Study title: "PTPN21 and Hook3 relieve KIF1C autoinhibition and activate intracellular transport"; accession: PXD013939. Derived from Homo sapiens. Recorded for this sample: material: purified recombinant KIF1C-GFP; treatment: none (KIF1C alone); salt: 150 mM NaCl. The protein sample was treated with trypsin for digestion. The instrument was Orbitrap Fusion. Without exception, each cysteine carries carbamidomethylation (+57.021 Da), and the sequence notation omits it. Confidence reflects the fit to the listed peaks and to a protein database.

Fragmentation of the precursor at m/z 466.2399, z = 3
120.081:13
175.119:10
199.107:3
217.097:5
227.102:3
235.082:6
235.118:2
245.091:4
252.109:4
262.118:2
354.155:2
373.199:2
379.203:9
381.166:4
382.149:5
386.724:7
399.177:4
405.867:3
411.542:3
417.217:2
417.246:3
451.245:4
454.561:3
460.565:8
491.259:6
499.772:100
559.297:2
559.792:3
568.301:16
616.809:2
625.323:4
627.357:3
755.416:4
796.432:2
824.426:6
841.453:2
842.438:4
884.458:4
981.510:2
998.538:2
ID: FNHPEQARLER
P(correct): 99%
Modified residues: none
Theoretical neutral mass: 1395.7007 Da
Bonds covered: 7 of 10
Species: Homo sapiens
Observed mass: 1395.698 Da
Residues whose order the peaks leave open: Q6-R8, L9-E10
Peaks accounted for:
ion	m/z
y8++	499.772
y9++	568.301
imm F	120.081
y1	175.119
y9+++	379.203
prec-NH3+++	460.565
y6++	386.724
y8-NH3++	491.259
b3-NH3	382.149
y6-NH3	755.416
b3-H2O	381.166
b2-NH3	245.091
b3	399.177
y10++	625.323
y7++	451.245
internal NH	252.109
y7-NH3	884.458
internal PE-CO	199.107
internal PE	227.102
y9-NH3++	559.792
y3	417.246
y5-NH3	627.357
y9-H2O++	559.297
y8-NH3	981.510
internal HP	235.118
y10+++	417.217
y8	998.538
y10-NH3++	616.809
b2	262.118